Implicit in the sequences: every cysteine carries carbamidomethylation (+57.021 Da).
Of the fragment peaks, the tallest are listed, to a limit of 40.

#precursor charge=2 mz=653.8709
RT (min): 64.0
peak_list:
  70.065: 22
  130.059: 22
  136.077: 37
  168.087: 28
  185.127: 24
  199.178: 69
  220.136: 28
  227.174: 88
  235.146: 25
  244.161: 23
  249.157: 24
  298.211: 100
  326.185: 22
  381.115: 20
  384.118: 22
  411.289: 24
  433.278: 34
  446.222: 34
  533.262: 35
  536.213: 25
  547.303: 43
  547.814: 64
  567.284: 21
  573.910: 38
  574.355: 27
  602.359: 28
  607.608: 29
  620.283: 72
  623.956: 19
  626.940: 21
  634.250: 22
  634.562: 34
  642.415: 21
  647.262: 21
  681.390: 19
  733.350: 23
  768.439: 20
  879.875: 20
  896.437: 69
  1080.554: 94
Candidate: LLALYLSSPDSK (0.99)
Mods: none
Theoretical neutral mass: 1305.7180 Da
Precursor mass error: +7.1 ppm
Matched intensity: 49%
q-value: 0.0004
Measured neutral mass: 1305.727 Da
Stretches of unproven order: P9-K12
What each peak is: 298.21 [b3]; 1080.55 [y10]; 227.17 [b2]; 620.28 [y6]; 199.18 [a2]; 896.44 [y8]; 136.08 [imm(Y)]; 533.26 [y5]; 446.22 [y4]; 574.36 [b5]; 411.29 [b4]; 185.13 [int(LA)]; 70.07 [imm(P)]

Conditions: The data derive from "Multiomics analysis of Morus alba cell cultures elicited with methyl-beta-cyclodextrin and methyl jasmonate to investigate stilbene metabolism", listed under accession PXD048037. The sample originates from Morus alba. Experimental condition: material: suspension culture cells; extract: total protein, phenol extraction, tryptic digest; time: 24 h. The digesting enzyme was trypsin. The mass spectrometer used was 6550 iFunnel Q-TOF LC/MS, with CID as the fragmentation method.